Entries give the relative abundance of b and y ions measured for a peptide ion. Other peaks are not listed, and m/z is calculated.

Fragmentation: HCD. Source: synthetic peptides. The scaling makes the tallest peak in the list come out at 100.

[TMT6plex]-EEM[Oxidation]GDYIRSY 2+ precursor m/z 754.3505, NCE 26
182.081 3 y1
269.113 10 y2
359.213 16 b1
425.214 5 y3
488.255 20 b2
538.298 5 y4
620.297 40 b8++
635.291 4 b3
663.813 14 b9++
692.312 1 b4
701.362 100 y5
807.339 52 b5
816.389 2 y6
873.410 6 y7
970.403 9 b6
1020.445 7 y8
1083.487 7 b7
1149.488 6 y9

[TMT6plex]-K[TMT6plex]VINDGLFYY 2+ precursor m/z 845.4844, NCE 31
182.081 2 y1
345.145 14 y2
492.213 1 y3
514.829 59 b5++
543.340 43 b6++
587.428 6 b1
599.882 97 b7++
673.416 100 b8++
686.497 5 b2
754.948 22 b9++
799.581 5 b3
913.624 5 b4
1028.651 9 b5
1085.672 11 b6
1198.756 21 b7
1345.824 12 b8

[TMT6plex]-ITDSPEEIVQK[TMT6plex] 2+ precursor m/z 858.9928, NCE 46
343.254 47 b1
376.276 32 y1
444.302 18 b2
504.334 24 y2
559.329 100 b3
603.403 15 y3
646.361 28 b4
716.487 4 y4
743.414 2 b5
845.529 3 y5
872.456 20 b6
1001.499 22 b7
1071.625 2 y7
1114.583 3 b8
1158.657 1 y8

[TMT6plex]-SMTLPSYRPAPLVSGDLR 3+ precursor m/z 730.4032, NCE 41
175.119 32 y1
288.203 100 y2
317.202 12 b1
448.243 10 b2
547.283 2 y5
549.290 26 b3
583.315 4 b8++
646.352 3 y6
662.374 22 b4
667.360 6 b10++
715.891 2 y13++
759.436 6 y7
772.429 4 b12++
821.963 2 b13++
846.459 5 b6
856.489 8 y8
865.479 1 b14++
927.526 2 y9
951.503 8 b16++
1009.523 3 b7
1024.579 15 y10

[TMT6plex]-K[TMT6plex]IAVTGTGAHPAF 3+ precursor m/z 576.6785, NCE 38
166.086 5 y1
237.123 12 y2
294.218 5 b1++
334.176 30 y3
350.760 6 b2++
386.278 18 b3++
435.812 17 b4++
486.336 12 b5++
514.847 14 b6++
565.371 25 b7++
587.428 7 b1
593.882 100 b8++
629.400 64 b9++
697.930 4 b10++
700.512 4 b2
771.549 5 b3
870.618 5 b4
971.665 2 b5
1028.687 2 b6
1129.734 2 b7
1186.756 6 b8
1257.793 7 b9

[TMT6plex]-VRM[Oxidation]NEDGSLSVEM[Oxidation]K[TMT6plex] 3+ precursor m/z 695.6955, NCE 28
376.276 25 y1
495.747 100 b6++
523.311 25 y2
567.774 25 b8++
624.316 38 b9++
652.354 50 y3
667.832 62 b10++
717.366 25 b11++
751.422 12 y4
781.888 25 b12++
838.454 12 y5
1095.592 12 y8

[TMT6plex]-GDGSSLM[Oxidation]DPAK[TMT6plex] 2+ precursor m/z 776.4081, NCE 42
287.192 6 b1
376.276 36 y1
402.219 25 b2
447.313 8 y2
459.240 5 b3
544.366 100 y3
546.272 9 b4
633.304 17 b5
659.393 4 y4
746.388 10 b6
1008.451 2 b8

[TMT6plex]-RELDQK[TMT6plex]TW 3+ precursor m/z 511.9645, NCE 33
193.639 2 b1++
205.097 10 y1
258.161 6 b2++
306.145 11 y2
314.703 2 b3++
372.216 100 b4++
386.271 2 b1
436.245 4 b5++
614.874 5 b6++
663.403 9 y3
665.398 4 b7++
743.425 4 b4
791.461 26 y4
1019.572 2 y6